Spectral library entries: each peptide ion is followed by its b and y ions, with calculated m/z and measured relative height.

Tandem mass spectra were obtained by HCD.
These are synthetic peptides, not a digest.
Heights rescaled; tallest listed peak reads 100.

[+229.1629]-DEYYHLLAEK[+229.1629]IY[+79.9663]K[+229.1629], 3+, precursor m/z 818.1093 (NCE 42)
345.197 (46) = b1;
376.276 (31) = y1;
469.216 (35) = b5++;
474.240 (64) = b2;
525.758 (7) = b6++;
545.327 (9) = y4++;
582.300 (4) = b7++;
609.849 (2) = y5++;
617.819 (2) = b8++;
619.305 (25) = y2;
637.303 (73) = b3;
645.367 (6) = y6++;
701.909 (5) = y7++;
732.389 (19) = y3;
758.451 (4) = y8++;
800.366 (100) = b4;
826.981 (3) = y9++;
860.969 (8) = b10++;
908.512 (2) = y10++;
917.511 (3) = b11++;
937.425 (45) = b5;
1050.509 (16) = b6;
1089.647 (3) = y4;
1163.593 (7) = b7;
1234.631 (3) = b8;
1363.673 (3) = b9;
1402.811 (2) = y7

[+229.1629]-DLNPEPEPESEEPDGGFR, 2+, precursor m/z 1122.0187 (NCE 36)
175.119 (11) = y1;
345.197 (62) = b1;
379.209 (2) = y3;
436.230 (92) = y4;
458.281 (38) = b2;
572.324 (100) = b3;
610.265 (3) = y11++;
648.310 (41) = y6;
669.377 (9) = b4;
777.353 (13) = y7;
798.419 (48) = b5;
906.395 (2) = y8;
993.427 (18) = y9;
1024.515 (19) = b7;
1121.568 (10) = b8;
1219.523 (38) = y11;
1250.610 (5) = b9;
1445.618 (50) = y13;
1574.661 (5) = y14;
1595.727 (7) = b12;
1671.713 (35) = y15;
1785.756 (7) = y16;
1807.807 (3) = b14;
1898.840 (2) = y17

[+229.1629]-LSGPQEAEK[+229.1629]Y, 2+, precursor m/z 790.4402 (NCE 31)
343.254 (97) = b1;
430.286 (63) = b2;
487.308 (49) = b3;
539.339 (65) = y2;
547.290 (7) = y7++;
575.801 (1) = y8++;
584.361 (3) = b4;
619.317 (3) = y9++;
668.382 (29) = y3;
699.903 (100) = b9++;
712.419 (19) = b5;
739.419 (57) = y4;
841.462 (44) = b6;
868.461 (24) = y5;
912.499 (23) = b7;
996.520 (6) = y6;
1041.541 (37) = b8;
1093.573 (37) = y7;
1150.594 (45) = y8;
1237.626 (90) = y9

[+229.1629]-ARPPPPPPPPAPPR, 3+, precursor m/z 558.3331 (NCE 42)
175.119 (11) = y1;
229.158 (4) = b2++;
272.172 (2) = y2;
277.684 (3) = b3++;
326.211 (16) = b4++;
366.214 (5) = y7++;
369.224 (9) = y3;
374.737 (75) = b5++;
414.740 (3) = y8++;
423.263 (100) = b6++;
457.308 (4) = b2;
463.266 (2) = y9++;
471.790 (36) = b7++;
520.316 (10) = b8++;
537.314 (15) = y5;
568.843 (2) = b9++;
634.367 (20) = y6;
652.887 (2) = b11++;
731.420 (19) = y7;
828.473 (13) = y8;
925.525 (5) = y9;
1022.578 (2) = y10;
1216.684 (2) = y12

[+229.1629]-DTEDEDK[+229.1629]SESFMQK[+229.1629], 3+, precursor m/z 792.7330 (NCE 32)
345.197 (33) = b1;
376.276 (33) = y1;
504.334 (11) = y2;
575.287 (11) = b3;
635.375 (11) = y3;
646.325 (22) = b7++;
690.314 (33) = b4;
721.908 (100) = y8++;
754.362 (22) = b9++;
779.421 (11) = y9++;
782.443 (11) = y4;
797.878 (11) = b10++;
819.357 (11) = b5;
843.942 (44) = y10++;
869.475 (22) = y5;
871.412 (11) = b11++;
901.456 (22) = y11++;
934.384 (56) = b6;
936.932 (11) = b12++;
1016.501 (22) = y13++;
1085.550 (11) = y7

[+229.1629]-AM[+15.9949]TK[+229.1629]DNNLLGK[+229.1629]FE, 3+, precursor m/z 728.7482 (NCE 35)
301.207 (40) = b1;
511.291 (40) = b5++;
625.334 (40) = b7++;
652.387 (20) = y3;
681.876 (30) = b8++;
709.408 (100) = y4;
738.418 (10) = b9++;
818.477 (60) = y10++;
822.492 (50) = y5;
869.001 (10) = y11++;
935.576 (10) = y6;
1163.662 (20) = y8

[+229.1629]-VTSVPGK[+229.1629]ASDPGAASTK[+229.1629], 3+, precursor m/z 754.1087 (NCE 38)
329.239 (46) = b1;
376.276 (33) = y1;
430.286 (35) = b2;
477.323 (21) = y2;
517.318 (85) = b3;
564.355 (32) = y3;
599.882 (3) = b8++;
616.387 (39) = b4;
635.393 (17) = y4;
643.398 (5) = b9++;
700.911 (39) = b10++;
706.430 (9) = y5;
713.440 (9) = b5;
745.933 (1) = y11++;
763.451 (12) = y6;
770.461 (4) = b6;
774.443 (2) = y12++;
777.948 (3) = b12++;
813.467 (2) = b13++;
822.970 (10) = y13++;
860.504 (100) = y7;
872.504 (4) = y14++;
916.020 (1) = y15++;
966.544 (1) = y16++;
975.531 (3) = y8;
1062.563 (4) = y9;
1133.600 (4) = y10;
1400.815 (3) = b10;
1644.932 (1) = y13

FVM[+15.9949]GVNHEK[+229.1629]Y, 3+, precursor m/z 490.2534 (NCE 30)
182.081 (17) = y1;
247.144 (14) = b2;
394.180 (4) = b3;
403.224 (8) = y4++;
460.245 (10) = y5++;
509.780 (4) = y6++;
538.290 (42) = y7++;
539.339 (18) = y2;
611.808 (100) = y8++;
661.342 (19) = y9++;
668.382 (12) = y3;
805.441 (7) = y4;
919.484 (5) = y5

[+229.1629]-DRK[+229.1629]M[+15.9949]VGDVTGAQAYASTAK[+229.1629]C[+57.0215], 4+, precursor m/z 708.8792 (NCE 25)
179.048 (10) = y1;
304.175 (2) = y3++;
354.699 (5) = y4++;
398.215 (7) = y5++;
426.241 (2) = b7+++;
433.734 (5) = y6++;
515.265 (5) = y7++;
535.633 (4) = b11+++;
536.306 (46) = y2;
550.784 (1) = y8++;
578.319 (44) = b12+++;
601.998 (100) = b13+++;
607.344 (40) = y3;
638.858 (5) = b7++;
656.352 (73) = b14+++;
680.031 (93) = b15+++;
708.391 (25) = y4;
709.042 (34) = b16+++;
742.724 (4) = b17+++;
766.404 (4) = b18+++;
767.427 (2) = b10++;
795.423 (42) = y5;
802.945 (8) = b11++;
866.460 (23) = y6;
866.974 (14) = b12++;
885.490 (7) = b19+++;
902.493 (37) = b13++;
984.025 (10) = b14++;
1019.543 (7) = b15++;
1029.524 (6) = y7;
1063.059 (2) = b16++;
1100.561 (3) = y8

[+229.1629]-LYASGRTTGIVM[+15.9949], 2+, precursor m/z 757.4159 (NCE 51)
166.053 (24) = y1;
265.122 (6) = y2;
343.254 (100) = b1;
439.258 (5) = b6++;
506.318 (77) = b2;
536.275 (2) = y5;
568.817 (3) = b9++;
577.355 (52) = b3;
586.292 (2) = y11++;
664.387 (28) = b4;
721.408 (19) = b5;
978.557 (9) = b7

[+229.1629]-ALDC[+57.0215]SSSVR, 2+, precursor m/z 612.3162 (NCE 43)
175.119 (100) = y1;
274.187 (12) = y2;
301.207 (54) = b1;
361.219 (10) = y3;
414.291 (29) = b2;
448.251 (8) = y4;
529.318 (79) = b3;
535.283 (6) = y5;
689.349 (23) = b4;
695.314 (76) = y6;
776.381 (18) = b5;
810.341 (13) = y7;
863.413 (15) = b6;
923.425 (17) = y8;
950.445 (13) = b7

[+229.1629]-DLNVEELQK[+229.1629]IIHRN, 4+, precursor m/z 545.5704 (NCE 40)
213.614 (2) = y3++;
270.156 (1) = y4++;
289.162 (4) = y2;
345.197 (29) = b1;
426.221 (11) = y3;
458.281 (38) = b2;
505.327 (12) = y6++;
539.305 (10) = y4;
569.356 (26) = y7++;
572.324 (100) = b3;
625.898 (25) = y8++;
652.389 (9) = y5;
671.393 (26) = b4;
690.420 (23) = y9++;
754.941 (16) = y10++;
764.443 (2) = b9++;
800.435 (15) = b5;
804.475 (2) = y11++;
929.478 (12) = b6;
1042.562 (1) = b7